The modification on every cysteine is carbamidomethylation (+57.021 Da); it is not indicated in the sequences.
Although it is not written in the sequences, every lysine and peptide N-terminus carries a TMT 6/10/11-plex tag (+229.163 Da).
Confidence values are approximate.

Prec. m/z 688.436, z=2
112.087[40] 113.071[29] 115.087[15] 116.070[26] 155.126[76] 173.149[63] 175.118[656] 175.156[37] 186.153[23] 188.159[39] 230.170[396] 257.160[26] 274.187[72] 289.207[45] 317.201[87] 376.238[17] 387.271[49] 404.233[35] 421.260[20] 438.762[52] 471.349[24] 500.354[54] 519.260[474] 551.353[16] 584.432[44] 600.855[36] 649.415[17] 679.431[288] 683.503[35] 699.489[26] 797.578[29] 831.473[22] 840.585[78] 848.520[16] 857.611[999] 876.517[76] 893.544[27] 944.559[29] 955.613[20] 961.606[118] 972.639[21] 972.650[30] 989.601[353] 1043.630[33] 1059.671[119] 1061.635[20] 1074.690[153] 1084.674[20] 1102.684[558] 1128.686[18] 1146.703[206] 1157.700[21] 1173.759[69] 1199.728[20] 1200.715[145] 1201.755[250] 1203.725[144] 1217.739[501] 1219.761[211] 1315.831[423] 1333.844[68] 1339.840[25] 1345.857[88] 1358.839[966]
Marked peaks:
  175.118 y1 +R
  274.187 y2 +V
  387.271 y3 +I
  500.354 y4 +L
  857.611 y5 +K
  972.639 y6 +D
  1059.671 y7 +S
  317.201 b1 +S
  404.233 b2 +S
  519.260 b3 +D
  876.517 b4 +K
  438.762 b4²⁺
  989.601 b5 +L
  1102.684 b6 +I
  1201.755 b7 +V
  257.160 y2-NH3
  840.585 y5-NH3
  955.613 y6-NH3
  1084.674 b6-H2O
  289.207 a1
  376.238 a2
  848.520 a4
  961.606 a5
  1074.690 a6
  1173.759 a7
  679.431 precursor-H2O²⁺
  471.349 internal KL
  584.432 internal KLI
  683.503 internal KLIV
  112.087 imm R-NH3
  230.170 tag ion
Top candidate: SSDKLIVR
Confidence: 0.99
Runners-up: n/a
PTMs: only the fixed ones | Molecular formula: C55[13C]8H112N14[15N]2O17 | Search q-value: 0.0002 | Protein: Large ribosomal subunit protein uL2 (rplB, P60431) | Organism: Staphylococcus aureus | Measured neutral mass: 1374.857 Da | Order taken from the database: none

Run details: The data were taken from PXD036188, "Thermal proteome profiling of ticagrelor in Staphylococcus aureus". The specimen is from Staphylococcus aureus. The sample: tmt mix: ticagrelor doses and temperatures (2D thermal proteome profiling). The sample was digested using trypsin. Which instrument? Q Exactive.